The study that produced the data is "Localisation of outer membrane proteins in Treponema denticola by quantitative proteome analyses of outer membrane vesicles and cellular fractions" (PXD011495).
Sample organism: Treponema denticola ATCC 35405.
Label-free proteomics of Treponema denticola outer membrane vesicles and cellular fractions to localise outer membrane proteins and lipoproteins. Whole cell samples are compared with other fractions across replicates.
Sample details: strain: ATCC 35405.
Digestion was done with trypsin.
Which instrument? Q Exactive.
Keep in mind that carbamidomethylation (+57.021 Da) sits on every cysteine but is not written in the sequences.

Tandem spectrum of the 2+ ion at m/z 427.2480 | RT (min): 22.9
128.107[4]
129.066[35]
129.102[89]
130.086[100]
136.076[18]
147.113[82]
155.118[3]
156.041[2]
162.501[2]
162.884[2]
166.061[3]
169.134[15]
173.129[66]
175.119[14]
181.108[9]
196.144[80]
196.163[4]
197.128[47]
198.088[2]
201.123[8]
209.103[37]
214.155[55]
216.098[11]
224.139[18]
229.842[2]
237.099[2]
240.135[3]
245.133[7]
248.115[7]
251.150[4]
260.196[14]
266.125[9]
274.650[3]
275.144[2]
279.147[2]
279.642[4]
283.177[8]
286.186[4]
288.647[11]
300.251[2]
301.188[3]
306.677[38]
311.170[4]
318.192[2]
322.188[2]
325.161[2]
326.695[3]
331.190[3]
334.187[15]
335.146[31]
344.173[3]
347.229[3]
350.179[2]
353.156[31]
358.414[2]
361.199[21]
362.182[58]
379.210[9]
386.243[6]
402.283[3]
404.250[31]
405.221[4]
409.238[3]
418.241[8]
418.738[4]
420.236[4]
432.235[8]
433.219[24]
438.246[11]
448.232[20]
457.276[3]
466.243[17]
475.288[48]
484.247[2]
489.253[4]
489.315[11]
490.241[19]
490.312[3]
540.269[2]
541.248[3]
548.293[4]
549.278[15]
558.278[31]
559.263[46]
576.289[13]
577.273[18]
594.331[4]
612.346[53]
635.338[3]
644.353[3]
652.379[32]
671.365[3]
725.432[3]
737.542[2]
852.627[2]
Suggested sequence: QIHAGSIK, firm
Modified residues: none
Precursor mass error: -0.4 ppm
Matched intensity: 65%
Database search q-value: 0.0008
Source protein: L-methionine gamma-lyase (megL, Q73KL7)
Order taken from the database: none
What each peak is: 129.066 -> internal AG, 129.102 -> y1-H2O+, 130.086 -> y1-NH3+, 147.113 -> y1+, 173.129 -> internal SI-CO, 181.108 -> internal HA-CO, 198.088 -> internal AGS-H2O, 201.123 -> internal SI, 209.103 -> internal HA, 214.155 -> a2+, 216.098 -> internal AGS, 224.139 -> b2-H2O+, 245.133 -> b5-H2O++, 251.150 -> internal IH, 260.196 -> y2+, 266.125 -> internal HAG, 288.647 -> b6-H2O++, 306.677 -> y6++, 322.188 -> internal IHA, 347.229 -> y3+, 353.156 -> internal HAGS, 361.199 -> b3-H2O+, 362.182 -> b3-NH3+, 379.210 -> b3+, 386.243 -> y4-H2O+, 404.250 -> y4+, 418.241 -> prec-H2O++, 418.738 -> prec-NH3++, 432.235 -> b4-H2O+, 433.219 -> b4-NH3+, 457.276 -> y5-H2O+, 475.288 -> y5+, 489.253 -> b5-H2O+, 490.241 -> b5-NH3+, 576.289 -> b6-H2O+, 577.273 -> b6-NH3+, 594.331 -> y6-H2O+, 612.346 -> y6+, 725.432 -> y7+